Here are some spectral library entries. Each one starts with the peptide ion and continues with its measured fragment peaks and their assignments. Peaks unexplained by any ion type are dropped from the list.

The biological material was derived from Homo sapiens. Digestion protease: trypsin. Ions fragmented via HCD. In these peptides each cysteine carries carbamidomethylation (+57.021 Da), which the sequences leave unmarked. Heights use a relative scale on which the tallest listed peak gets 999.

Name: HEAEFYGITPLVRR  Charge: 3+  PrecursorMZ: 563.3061
110.072 : 799 <immonium H>,
120.082 : 509 <immonium F>,
136.077 : 575 <immonium Y>,
173.094 : 44 <int. EA-CO>,
175.120 : 331 <y(1)>,
197.130 : 39 <int. IT-H2O>,
201.089 : 60 <int. EA>,
215.140 : 58 <int. IT>,
239.116 : 272 <a(2)>,
249.100 : 196 <b(2)-H2O>,
249.126 : 52 <int. EF-CO>,
267.111 : 479 <b(2)>,
277.120 : 132 <int. EF>,
312.205 : 51 <y(5)-NH3²⁺>,
320.138 : 103 <b(3)-H2O>,
320.718 : 182 <y(5)²⁺>,
330.134 : 46 <int. EAE>,
338.149 : 48 <b(3)>,
348.159 : 45 <int. AEF>,
371.243 : 95 <y(6)²⁺>,
456.301 : 54 <y(8)²⁺>,
466.318 : 42 <int. PLVR>,
467.194 : 85 <b(4)>,
524.746 : 42 <b(9)²⁺>,
537.830 : 93 <y(9)²⁺>,
557.302 : 80 <parent-H2O³⁺>,
611.364 : 196 <y(10)²⁺>,
614.262 : 99 <b(5)>,
623.405 : 166 <y(5)-NH3>,
640.428 : 230 <y(5)>,
675.888 : 136 <y(11)²⁺>,
711.404 : 999 <y(12)²⁺>,
724.454 : 94 <y(6)-NH3>,
741.481 : 77 <y(6)>,
766.920 : 138 <y(13)-H2O²⁺>,
775.925 : 722 <y(13)²⁺>,
834.345 : 212 <b(7)>,
894.563 : 54 <y(8)-NH3>,
947.436 : 54 <b(8)>
Match confidence: 99%

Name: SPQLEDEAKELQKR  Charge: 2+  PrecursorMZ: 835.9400
157.097 : 280 <a(2)>,
175.119 : 616 <y(1)>,
185.092 : 189 <b(2)>,
226.118 : 205 <int. PQ>,
242.150 : 36 <int. QL>,
295.140 : 236 <b(3)-H2O>,
303.213 : 75 <y(2)>,
313.150 : 286 <b(3)>,
339.205 : 45 <int. PQL>,
398.240 : 87 <a(4)>,
408.224 : 50 <b(4)-H2O>,
426.236 : 378 <b(4)>,
431.272 : 182 <y(3)>,
527.281 : 72 <a(5)>,
537.266 : 54 <b(5)-H2O>,
544.356 : 499 <y(4)>,
555.278 : 170 <b(5)>,
558.805 : 51 <y(9)²⁺>,
670.309 : 203 <b(6)>,
673.399 : 427 <y(5)>,
679.865 : 315 <y(11)²⁺>,
735.387 : 609 <y(12)-NH3²⁺>,
743.893 : 330 <y(12)²⁺>,
792.427 : 567 <y(13)²⁺>,
799.348 : 103 <b(7)>,
801.499 : 367 <y(6)>,
826.934 : 692 <parent-H2O²⁺>,
870.377 : 83 <b(8)>,
872.528 : 600 <y(7)>,
1001.579 : 558 <y(8)>,
1109.500 : 65 <b(10)-H2O>,
1116.600 : 919 <y(9)>,
1127.509 : 186 <b(10)>,
1227.629 : 91 <y(10)-H2O>,
1240.614 : 66 <b(11)>,
1245.642 : 999 <y(10)>,
1358.732 : 712 <y(11)>,
1368.667 : 99 <b(12)>,
1486.783 : 156 <y(12)>,
1487.794 : 175 <y(12) 13C>,
1496.768 : 221 <b(13)>
Match confidence: 99%

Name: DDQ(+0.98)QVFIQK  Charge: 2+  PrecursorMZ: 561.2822
120.082 : 81 <immonium F>,
129.103 : 182 <y(1)-H2O>,
130.087 : 161 <y(1)-NH3>,
147.114 : 317 <y(1)>,
203.068 : 411 <a(2)>,
213.053 : 61 <b(2)-H2O>,
217.083 : 68 <int. DQ(+0.98)-CO>,
219.152 : 40 <int. VF-CO>,
228.136 : 50 <int. QV>,
231.063 : 739 <b(2)>,
233.167 : 75 <int. FI-CO>,
242.152 : 143 <int. IQ>,
245.078 : 100 <int. DQ(+0.98)>,
247.146 : 93 <int. VF>,
257.163 : 289 <y(2)-H2O>,
258.111 : 157 <int. Q(+0.98)Q>,
258.147 : 489 <y(2)-NH3>,
261.162 : 59 <int. FI>,
275.173 : 431 <y(2)>,
332.109 : 32 <a(3)>,
342.096 : 138 <b(3)-H2O>,
360.105 : 295 <b(3)>,
360.232 : 43 <int. VFI>,
373.140 : 64 <int. DQ(+0.98)Q>,
375.204 : 78 <int. QVF>,
388.258 : 448 <y(3)>,
470.155 : 98 <b(4)-H2O>,
488.166 : 218 <b(4)>,
488.291 : 35 <int. QVFI>,
504.252 : 45 <int. Q(+0.98)QVF>,
518.306 : 69 <y(4)-NH3>,
535.328 : 999 <y(4)>,
569.225 : 48 <b(5)-H2O>,
587.234 : 141 <b(5)>,
634.397 : 664 <y(5)>,
734.305 : 51 <b(6)>,
745.432 : 280 <y(6)-NH3>,
762.455 : 325 <y(6)>,
891.501 : 196 <y(7)>
Match confidence: 99%

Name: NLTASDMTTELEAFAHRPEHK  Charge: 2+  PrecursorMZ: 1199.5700
110.071 : 296 <immonium H>,
129.102 : 67 <y(1)-H2O>,
200.139 : 295 <a(2)>,
211.107 : 115 <b(2)-NH3>,
228.133 : 315 <b(2)>,
266.160 : 90 <y(2)-H2O>,
284.170 : 126 <y(2)>,
311.170 : 378 <b(3)-H2O>,
329.182 : 93 <b(3)>,
364.161 : 100 <int. PEH>,
375.149 : 93 <int. TASD>,
492.256 : 112 <y(4)-H2O>,
510.260 : 543 <y(4)>,
602.279 : 131 <b(6)>,
666.363 : 418 <y(5)>,
803.421 : 331 <y(6)>,
817.328 : 97 <b(8)-NH3>,
874.456 : 407 <y(7)>,
898.935 : 404 <y(15)²⁺>,
1021.533 : 484 <y(8)>,
1092.560 : 752 <y(9)>,
1118.018 : 118 <b(20)-NH3²⁺>,
1126.526 : 256 <b(20)²⁺>,
1127.021 : 454 <b(20)²⁺ 13C>,
1190.574 : 538 <parent-H2O²⁺>,
1191.076 : 999 <parent-NH3²⁺>,
1221.606 : 266 <y(10)>,
1334.685 : 403 <y(11)>,
1445.713 : 152 <y(12)-H2O>,
1463.717 : 112 <y(12)>,
1564.758 : 156 <y(13)>,
1565.774 : 169 <y(13) 13C>,
1665.842 : 277 <y(14)>,
1888.908 : 129 <b(17)>
Match confidence: 99%

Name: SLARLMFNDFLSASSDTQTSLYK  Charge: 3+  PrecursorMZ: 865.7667
120.081 : 999 <immonium F>,
129.102 : 136 <y(1)-H2O>,
130.086 : 148 <y(1)-NH3>,
131.082 : 34 <int. SA-CO>,
136.076 : 50 <immonium Y>,
147.113 : 234 <y(1)>,
159.077 : 54 <int. SA>,
173.129 : 214 <a(2)>,
183.113 : 34 <b(2)-H2O>,
201.124 : 173 <b(2)>,
230.077 : 50 <int. ND>,
245.131 : 36 <int. LM>,
310.177 : 225 <y(2)>,
377.147 : 74 <int. FND>,
423.253 : 35 <y(3)>,
467.254 : 36 <b(8)²⁺>,
510.290 : 152 <y(4)>,
524.765 : 333 <b(9)²⁺>,
541.345 : 51 <b(5)>,
598.299 : 133 <b(10)²⁺>,
611.335 : 131 <y(5)>,
672.389 : 152 <b(6)>,
765.382 : 43 <y(14)-H2O²⁺>,
819.463 : 110 <b(7)>,
823.421 : 38 <y(7)-NH3>,
840.445 : 242 <y(7)>,
933.503 : 50 <b(8)>,
955.477 : 283 <y(8)>,
1025.486 : 58 <y(9)-NH3>,
1034.478 : 44 <b(19)-H2O²⁺>,
1042.503 : 349 <y(9)>,
1048.522 : 685 <b(9)>,
1111.532 : 45 <y(10)-H2O>,
1129.536 : 572 <y(10)>,
1195.599 : 466 <b(10)>,
1200.566 : 195 <y(11)>,
1287.605 : 562 <y(12)>,
1308.664 : 122 <b(11)>,
1309.674 : 159 <b(11) 13C>,
1400.666 : 59 <y(13)>
Match confidence: 99%